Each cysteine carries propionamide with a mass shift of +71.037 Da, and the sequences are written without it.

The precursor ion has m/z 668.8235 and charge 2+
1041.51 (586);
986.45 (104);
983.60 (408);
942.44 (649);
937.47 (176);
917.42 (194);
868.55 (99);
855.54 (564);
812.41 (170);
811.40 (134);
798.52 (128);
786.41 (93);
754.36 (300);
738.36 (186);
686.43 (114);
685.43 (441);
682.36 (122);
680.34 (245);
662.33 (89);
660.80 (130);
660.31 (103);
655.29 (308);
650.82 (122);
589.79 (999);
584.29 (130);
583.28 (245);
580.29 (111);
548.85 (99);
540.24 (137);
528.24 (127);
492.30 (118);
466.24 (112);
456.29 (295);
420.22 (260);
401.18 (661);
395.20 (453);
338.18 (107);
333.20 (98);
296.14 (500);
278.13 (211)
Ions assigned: 278.13 b3-H2O, 296.14 b3, 333.20 y2, 395.20 b4, 420.22 y3, 583.28 y4, 589.79 y9(2+), 655.29 b6, 660.31 p-NH3(2+), 660.80 p-NH3(2+) 13C, 682.36 y5, 754.36 b7, 811.40 y6, 917.42 b8, 942.44 y7, 986.45 b9-H2O, 1041.51 y8
Likeliest peptide: SAHVMEVYSWK [firm, 99%]
Share of listed intensity explained: 53% | Backbone bonds with an ion: 8 of 10 | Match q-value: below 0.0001

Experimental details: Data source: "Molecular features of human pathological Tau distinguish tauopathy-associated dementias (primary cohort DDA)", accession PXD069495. Sample source (organism): Homo sapiens. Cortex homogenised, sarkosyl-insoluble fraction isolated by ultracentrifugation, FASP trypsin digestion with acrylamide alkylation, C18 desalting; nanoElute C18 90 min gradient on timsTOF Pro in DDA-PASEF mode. The sample: material: cerebral cortex; clinical group: Alzheimer disease; extract: sarkosyl-insoluble fraction. Cleavage enzyme: trypsin. These spectra were measured on timsTOF Pro.